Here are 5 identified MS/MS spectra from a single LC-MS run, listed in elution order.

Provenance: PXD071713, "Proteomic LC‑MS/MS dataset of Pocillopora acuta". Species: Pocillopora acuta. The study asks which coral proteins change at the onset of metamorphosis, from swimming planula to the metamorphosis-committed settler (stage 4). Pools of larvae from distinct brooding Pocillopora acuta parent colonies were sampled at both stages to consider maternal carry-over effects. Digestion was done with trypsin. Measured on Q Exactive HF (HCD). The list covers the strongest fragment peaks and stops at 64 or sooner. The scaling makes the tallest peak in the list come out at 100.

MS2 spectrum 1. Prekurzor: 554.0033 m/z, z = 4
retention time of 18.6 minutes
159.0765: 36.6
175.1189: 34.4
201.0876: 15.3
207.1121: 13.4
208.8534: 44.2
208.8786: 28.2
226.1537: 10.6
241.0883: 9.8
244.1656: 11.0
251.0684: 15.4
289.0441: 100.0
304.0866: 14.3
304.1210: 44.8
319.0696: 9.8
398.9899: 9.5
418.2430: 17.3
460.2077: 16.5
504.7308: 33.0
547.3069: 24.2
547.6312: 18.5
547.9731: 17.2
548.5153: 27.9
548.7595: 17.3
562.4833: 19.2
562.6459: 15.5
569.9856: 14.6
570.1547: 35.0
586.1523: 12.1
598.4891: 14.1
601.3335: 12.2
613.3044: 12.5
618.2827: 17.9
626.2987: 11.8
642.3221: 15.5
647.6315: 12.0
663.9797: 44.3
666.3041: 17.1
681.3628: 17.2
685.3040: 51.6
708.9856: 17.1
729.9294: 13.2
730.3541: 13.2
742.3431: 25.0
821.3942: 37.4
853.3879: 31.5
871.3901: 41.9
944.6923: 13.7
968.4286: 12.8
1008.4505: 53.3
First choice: SAGGSFGKM[Oxidation]EHVHEEQYFR selected as M+1 98%
Modified residues: oxidation on M9
Intensity explained: 37%
Neutral mass: 2211.984 Da (M+1 peak)
Stretches of unproven order: G4-S5, G7-E10, H11-V12, Q16-F18
Peak annotations:
159.0765: 36.6 = b2
175.1189: 34.4 = y1
201.0876: 15.3 = unassigned
207.1121: 13.4 = unassigned
208.8534: 44.2 = unassigned
208.8786: 28.2 = unassigned
226.1537: 10.6 = unassigned
241.0883: 9.8 = unassigned
244.1656: 11.0 = unassigned
251.0684: 15.4 = unassigned
289.0441: 100.0 = unassigned
304.0866: 14.3 = unassigned
304.1210: 44.8 = unassigned
319.0696: 9.8 = unassigned
398.9899: 9.5 = unassigned
418.2430: 17.3 = unassigned
460.2077: 16.5 = unassigned
504.7308: 33.0 = y7++
547.3069: 24.2 = unassigned
547.6312: 18.5 = unassigned
547.9731: 17.2 = unassigned
548.5153: 27.9 = unassigned
548.7595: 17.3 = unassigned
562.4833: 19.2 = unassigned
562.6459: 15.5 = unassigned
569.9856: 14.6 = unassigned
570.1547: 35.0 = unassigned
586.1523: 12.1 = unassigned
598.4891: 14.1 = unassigned
601.3335: 12.2 = unassigned
613.3044: 12.5 = y4
618.2827: 17.9 = y14+++
626.2987: 11.8 = unassigned
642.3221: 15.5 = unassigned
647.6315: 12.0 = unassigned
663.9797: 44.3 = unassigned
666.3041: 17.1 = y16+++
681.3628: 17.2 = unassigned
685.3040: 51.6 = y17+++
708.9856: 17.1 = y18+++
729.9294: 13.2 = unassigned
730.3541: 13.2 = unassigned
742.3431: 25.0 = y5
821.3942: 37.4 = y13-CH4SO++
853.3879: 31.5 = y13++
871.3901: 41.9 = y6
944.6923: 13.7 = unassigned
968.4286: 12.8 = b10
1008.4505: 53.3 = y7

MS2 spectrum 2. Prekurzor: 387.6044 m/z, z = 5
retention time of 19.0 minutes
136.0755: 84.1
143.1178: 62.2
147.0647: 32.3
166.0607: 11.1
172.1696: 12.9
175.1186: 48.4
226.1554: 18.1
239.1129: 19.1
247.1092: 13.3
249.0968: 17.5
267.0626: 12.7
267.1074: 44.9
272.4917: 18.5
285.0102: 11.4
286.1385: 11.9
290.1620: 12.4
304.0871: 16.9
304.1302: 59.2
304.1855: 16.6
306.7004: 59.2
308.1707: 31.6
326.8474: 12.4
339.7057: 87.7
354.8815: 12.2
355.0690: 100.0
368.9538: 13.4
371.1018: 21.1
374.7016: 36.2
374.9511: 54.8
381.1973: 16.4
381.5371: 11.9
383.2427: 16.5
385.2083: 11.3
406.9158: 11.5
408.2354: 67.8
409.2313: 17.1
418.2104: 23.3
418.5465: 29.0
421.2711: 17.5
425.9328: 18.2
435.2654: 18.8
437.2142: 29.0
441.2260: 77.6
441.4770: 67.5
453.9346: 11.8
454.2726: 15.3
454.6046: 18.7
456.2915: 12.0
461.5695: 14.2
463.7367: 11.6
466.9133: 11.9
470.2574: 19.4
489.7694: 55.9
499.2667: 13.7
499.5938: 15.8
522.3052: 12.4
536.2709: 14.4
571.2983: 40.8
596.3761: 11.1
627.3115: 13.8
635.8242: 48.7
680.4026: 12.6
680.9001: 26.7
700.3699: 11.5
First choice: GLHEPKEYYHAYIRR selected as M+2 99%
Modified residues: none
Intensity explained: 38%
Neutral mass: 1932.986 Da (M+2 peak)
Stretches of unproven order: G1-H3, Y12-R14
Peak annotations:
136.0755: 84.1 = immonium Y
143.1178: 62.2 = a2
147.0647: 32.3 = unassigned
166.0607: 11.1 = unassigned
172.1696: 12.9 = unassigned
175.1186: 48.4 = y1
226.1554: 18.1 = unassigned
239.1129: 19.1 = unassigned
247.1092: 13.3 = unassigned
249.0968: 17.5 = unassigned
267.0626: 12.7 = unassigned
267.1074: 44.9 = unassigned
272.4917: 18.5 = y6+++
285.0102: 11.4 = unassigned
286.1385: 11.9 = unassigned
290.1620: 12.4 = b3-H2O
304.0871: 16.9 = unassigned
304.1302: 59.2 = unassigned
304.1855: 16.6 = y4++
306.7004: 59.2 = unassigned
308.1707: 31.6 = b3
326.8474: 12.4 = y7+++
339.7057: 87.7 = y5++
354.8815: 12.2 = unassigned
355.0690: 100.0 = unassigned
368.9538: 13.4 = unassigned
371.1018: 21.1 = unassigned
374.7016: 36.2 = unassigned
374.9511: 54.8 = unassigned
381.1973: 16.4 = y8+++
381.5371: 11.9 = unassigned
383.2427: 16.5 = unassigned
385.2083: 11.3 = unassigned
406.9158: 11.5 = unassigned
408.2354: 67.8 = y6++
409.2313: 17.1 = unassigned
418.2104: 23.3 = unassigned
418.5465: 29.0 = unassigned
421.2711: 17.5 = unassigned
425.9328: 18.2 = unassigned
435.2654: 18.8 = unassigned
437.2142: 29.0 = b4
441.2260: 77.6 = unassigned
441.4770: 67.5 = unassigned
453.9346: 11.8 = unassigned
454.2726: 15.3 = unassigned
454.6046: 18.7 = unassigned
456.2915: 12.0 = unassigned
461.5695: 14.2 = unassigned
463.7367: 11.6 = unassigned
466.9133: 11.9 = y10+++
470.2574: 19.4 = unassigned
489.7694: 55.9 = y7++
499.2667: 13.7 = y11+++
499.5938: 15.8 = unassigned
522.3052: 12.4 = unassigned
536.2709: 14.4 = unassigned
571.2983: 40.8 = y8++
596.3761: 11.1 = unassigned
627.3115: 13.8 = y9-NH3++
635.8242: 48.7 = y9++
680.4026: 12.6 = unassigned
680.9001: 26.7 = unassigned
700.3699: 11.5 = unassigned

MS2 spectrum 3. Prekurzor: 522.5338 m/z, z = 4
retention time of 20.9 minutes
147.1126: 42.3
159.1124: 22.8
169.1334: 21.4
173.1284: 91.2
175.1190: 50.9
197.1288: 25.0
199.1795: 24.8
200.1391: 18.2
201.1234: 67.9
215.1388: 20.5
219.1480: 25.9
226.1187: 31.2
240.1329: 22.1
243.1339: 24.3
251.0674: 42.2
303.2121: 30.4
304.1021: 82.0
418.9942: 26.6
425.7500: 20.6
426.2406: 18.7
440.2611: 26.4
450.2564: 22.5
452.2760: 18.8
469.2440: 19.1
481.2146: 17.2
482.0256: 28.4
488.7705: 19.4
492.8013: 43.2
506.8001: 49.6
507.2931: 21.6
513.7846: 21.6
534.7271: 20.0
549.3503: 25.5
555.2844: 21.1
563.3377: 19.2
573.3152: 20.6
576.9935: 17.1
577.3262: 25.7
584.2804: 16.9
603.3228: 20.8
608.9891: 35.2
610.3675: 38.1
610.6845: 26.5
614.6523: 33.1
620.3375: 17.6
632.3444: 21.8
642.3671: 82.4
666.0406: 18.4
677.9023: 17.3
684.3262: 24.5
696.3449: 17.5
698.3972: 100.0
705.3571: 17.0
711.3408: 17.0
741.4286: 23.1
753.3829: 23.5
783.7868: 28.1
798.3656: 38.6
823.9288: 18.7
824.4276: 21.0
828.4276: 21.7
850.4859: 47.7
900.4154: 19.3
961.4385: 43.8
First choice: TVM[Oxidation]RKGPLIIYNEDHGVK selected as M+1 95%; or TVMRKGP[Oxidation]LIIYNEDHGVK selected as M+1 5%
Modified residues: oxidation on M3
Intensity explained: 27%
Neutral mass: 2086.106 Da (M+1 peak)
Stretches of unproven order: T1-V2, M3-K5, G6-L8, H15-V17
Peak annotations under the best match:
147.1126: 42.3 = y1
159.1124: 22.8 = unassigned
169.1334: 21.4 = unassigned
173.1284: 91.2 = a2
175.1190: 50.9 = unassigned
197.1288: 25.0 = unassigned
199.1795: 24.8 = unassigned
200.1391: 18.2 = unassigned
201.1234: 67.9 = b2
215.1388: 20.5 = unassigned
219.1480: 25.9 = unassigned
226.1187: 31.2 = unassigned
240.1329: 22.1 = unassigned
243.1339: 24.3 = unassigned
251.0674: 42.2 = unassigned
303.2121: 30.4 = unassigned
304.1021: 82.0 = unassigned
418.9942: 26.6 = unassigned
425.7500: 20.6 = unassigned
426.2406: 18.7 = unassigned
440.2611: 26.4 = y4
450.2564: 22.5 = b8++
452.2760: 18.8 = unassigned
469.2440: 19.1 = unassigned
481.2146: 17.2 = y8++
482.0256: 28.4 = unassigned
488.7705: 19.4 = unassigned
492.8013: 43.2 = unassigned
506.8001: 49.6 = b9++
507.2931: 21.6 = unassigned
513.7846: 21.6 = unassigned
534.7271: 20.0 = unassigned
549.3503: 25.5 = unassigned
555.2844: 21.1 = y5
563.3377: 19.2 = b10++
573.3152: 20.6 = unassigned
576.9935: 17.1 = unassigned
577.3262: 25.7 = unassigned
584.2804: 16.9 = unassigned
603.3228: 20.8 = unassigned
608.9891: 35.2 = unassigned
610.3675: 38.1 = unassigned
610.6845: 26.5 = unassigned
614.6523: 33.1 = unassigned
620.3375: 17.6 = unassigned
632.3444: 21.8 = b5
642.3671: 82.4 = unassigned
666.0406: 18.4 = unassigned
677.9023: 17.3 = unassigned
684.3262: 24.5 = y6
696.3449: 17.5 = unassigned
698.3972: 100.0 = unassigned
705.3571: 17.0 = unassigned
711.3408: 17.0 = unassigned
741.4286: 23.1 = unassigned
753.3829: 23.5 = unassigned
783.7868: 28.1 = unassigned
798.3656: 38.6 = y7
823.9288: 18.7 = b14++
824.4276: 21.0 = b14++ 13C
828.4276: 21.7 = unassigned
850.4859: 47.7 = unassigned
900.4154: 19.3 = unassigned
961.4385: 43.8 = y8

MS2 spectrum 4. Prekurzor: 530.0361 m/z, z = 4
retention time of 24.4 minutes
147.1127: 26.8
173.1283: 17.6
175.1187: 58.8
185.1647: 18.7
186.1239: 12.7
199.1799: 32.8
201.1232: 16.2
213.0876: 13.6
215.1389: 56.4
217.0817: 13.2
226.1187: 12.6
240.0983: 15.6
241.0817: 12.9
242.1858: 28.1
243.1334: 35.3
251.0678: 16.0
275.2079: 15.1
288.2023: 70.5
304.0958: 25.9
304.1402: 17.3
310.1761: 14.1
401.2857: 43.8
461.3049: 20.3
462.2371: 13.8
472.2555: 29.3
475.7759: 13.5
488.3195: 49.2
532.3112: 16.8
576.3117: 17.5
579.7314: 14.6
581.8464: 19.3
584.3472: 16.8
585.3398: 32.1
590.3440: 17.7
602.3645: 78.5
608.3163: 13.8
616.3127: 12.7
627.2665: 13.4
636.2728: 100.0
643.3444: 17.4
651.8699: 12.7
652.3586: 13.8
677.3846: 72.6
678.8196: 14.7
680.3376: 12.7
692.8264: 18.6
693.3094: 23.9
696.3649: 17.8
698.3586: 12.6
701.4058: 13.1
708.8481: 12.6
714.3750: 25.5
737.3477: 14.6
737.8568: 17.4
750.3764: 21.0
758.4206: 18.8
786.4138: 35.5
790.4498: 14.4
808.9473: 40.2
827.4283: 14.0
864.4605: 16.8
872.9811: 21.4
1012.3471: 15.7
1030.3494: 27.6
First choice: IEEQTNVRLDQISESVKK selected as M+1 99%
Modified residues: none
Intensity explained: 23%
Neutral mass: 2116.115 Da (M+1 peak)
Stretches of unproven order: I1-E2, R8-I12, S15-V16
Peak annotations:
147.1127: 26.8 = y1
173.1283: 17.6 = unassigned
175.1187: 58.8 = unassigned
185.1647: 18.7 = unassigned
186.1239: 12.7 = unassigned
199.1799: 32.8 = unassigned
201.1232: 16.2 = unassigned
213.0876: 13.6 = unassigned
215.1389: 56.4 = a2
217.0817: 13.2 = unassigned
226.1187: 12.6 = unassigned
240.0983: 15.6 = unassigned
241.0817: 12.9 = unassigned
242.1858: 28.1 = unassigned
243.1334: 35.3 = b2
251.0678: 16.0 = unassigned
275.2079: 15.1 = y2
288.2023: 70.5 = unassigned
304.0958: 25.9 = unassigned
304.1402: 17.3 = unassigned
310.1761: 14.1 = unassigned
401.2857: 43.8 = unassigned
461.3049: 20.3 = y4
462.2371: 13.8 = unassigned
472.2555: 29.3 = unassigned
475.7759: 13.5 = unassigned
488.3195: 49.2 = unassigned
532.3112: 16.8 = unassigned
576.3117: 17.5 = unassigned
579.7314: 14.6 = unassigned
581.8464: 19.3 = unassigned
584.3472: 16.8 = unassigned
585.3398: 32.1 = unassigned
590.3440: 17.7 = y5
602.3645: 78.5 = unassigned
608.3163: 13.8 = unassigned
616.3127: 12.7 = unassigned
627.2665: 13.4 = unassigned
636.2728: 100.0 = unassigned
643.3444: 17.4 = unassigned
651.8699: 12.7 = y11++
652.3586: 13.8 = unassigned
677.3846: 72.6 = y6
678.8196: 14.7 = unassigned
680.3376: 12.7 = unassigned
692.8264: 18.6 = unassigned
693.3094: 23.9 = unassigned
696.3649: 17.8 = unassigned
698.3586: 12.6 = unassigned
701.4058: 13.1 = y12++
708.8481: 12.6 = unassigned
714.3750: 25.5 = unassigned
737.3477: 14.6 = unassigned
737.8568: 17.4 = unassigned
750.3764: 21.0 = unassigned
758.4206: 18.8 = y13++
786.4138: 35.5 = unassigned
790.4498: 14.4 = unassigned
808.9473: 40.2 = y14++
827.4283: 14.0 = unassigned
864.4605: 16.8 = y15-NH3++
872.9811: 21.4 = y15++
1012.3471: 15.7 = unassigned
1030.3494: 27.6 = unassigned

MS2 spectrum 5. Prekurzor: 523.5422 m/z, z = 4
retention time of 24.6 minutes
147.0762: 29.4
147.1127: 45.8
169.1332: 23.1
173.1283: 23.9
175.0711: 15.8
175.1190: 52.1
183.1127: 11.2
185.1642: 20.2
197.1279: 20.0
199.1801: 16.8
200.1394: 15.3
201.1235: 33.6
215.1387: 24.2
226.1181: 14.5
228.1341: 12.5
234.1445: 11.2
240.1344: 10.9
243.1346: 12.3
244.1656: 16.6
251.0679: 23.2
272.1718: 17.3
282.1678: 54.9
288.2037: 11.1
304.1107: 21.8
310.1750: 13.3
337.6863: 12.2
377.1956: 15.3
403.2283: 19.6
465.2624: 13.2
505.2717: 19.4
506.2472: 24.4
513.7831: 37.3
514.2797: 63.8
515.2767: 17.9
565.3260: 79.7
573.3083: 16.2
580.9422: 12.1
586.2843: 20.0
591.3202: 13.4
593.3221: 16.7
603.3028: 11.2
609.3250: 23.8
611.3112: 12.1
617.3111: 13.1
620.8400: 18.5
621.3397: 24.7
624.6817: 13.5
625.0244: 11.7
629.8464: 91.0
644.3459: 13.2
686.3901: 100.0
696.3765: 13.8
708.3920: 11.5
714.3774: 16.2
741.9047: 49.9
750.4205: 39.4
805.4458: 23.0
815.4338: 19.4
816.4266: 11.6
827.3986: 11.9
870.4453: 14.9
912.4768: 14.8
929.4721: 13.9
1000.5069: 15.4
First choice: HKEPVQLESLSIRGNNIR selected as M+1 90%
Modified residues: none
Intensity explained: 36%
Neutral mass: 2090.140 Da (M+1 peak)
Stretches of unproven order: H1-V5, S9-L10, S11-R13, G14-N16
Peak annotations:
147.0762: 29.4 = unassigned
147.1127: 45.8 = unassigned
169.1332: 23.1 = unassigned
173.1283: 23.9 = unassigned
175.0711: 15.8 = unassigned
175.1190: 52.1 = y1
183.1127: 11.2 = unassigned
185.1642: 20.2 = unassigned
197.1279: 20.0 = unassigned
199.1801: 16.8 = unassigned
200.1394: 15.3 = unassigned
201.1235: 33.6 = unassigned
215.1387: 24.2 = unassigned
226.1181: 14.5 = unassigned
228.1341: 12.5 = unassigned
234.1445: 11.2 = unassigned
240.1344: 10.9 = unassigned
243.1346: 12.3 = unassigned
244.1656: 16.6 = unassigned
251.0679: 23.2 = unassigned
272.1718: 17.3 = unassigned
282.1678: 54.9 = unassigned
288.2037: 11.1 = y2
304.1107: 21.8 = unassigned
310.1750: 13.3 = unassigned
337.6863: 12.2 = unassigned
377.1956: 15.3 = b3-H2O
403.2283: 19.6 = unassigned
465.2624: 13.2 = y8++
505.2717: 19.4 = unassigned
506.2472: 24.4 = unassigned
513.7831: 37.3 = unassigned
514.2797: 63.8 = unassigned
515.2767: 17.9 = unassigned
565.3260: 79.7 = y10++
573.3083: 16.2 = y5
580.9422: 12.1 = unassigned
586.2843: 20.0 = unassigned
591.3202: 13.4 = b5
593.3221: 16.7 = unassigned
603.3028: 11.2 = unassigned
609.3250: 23.8 = unassigned
611.3112: 12.1 = unassigned
617.3111: 13.1 = unassigned
620.8400: 18.5 = y11-H2O++
621.3397: 24.7 = y11-NH3++
624.6817: 13.5 = unassigned
625.0244: 11.7 = unassigned
629.8464: 91.0 = y11++
644.3459: 13.2 = unassigned
686.3901: 100.0 = y12++
696.3765: 13.8 = unassigned
708.3920: 11.5 = unassigned
714.3774: 16.2 = unassigned
741.9047: 49.9 = y13-NH3++
750.4205: 39.4 = y13++
805.4458: 23.0 = unassigned
815.4338: 19.4 = b7-NH3
816.4266: 11.6 = unassigned
827.3986: 11.9 = unassigned
870.4453: 14.9 = unassigned
912.4768: 14.8 = unassigned
929.4721: 13.9 = unassigned
1000.5069: 15.4 = unassigned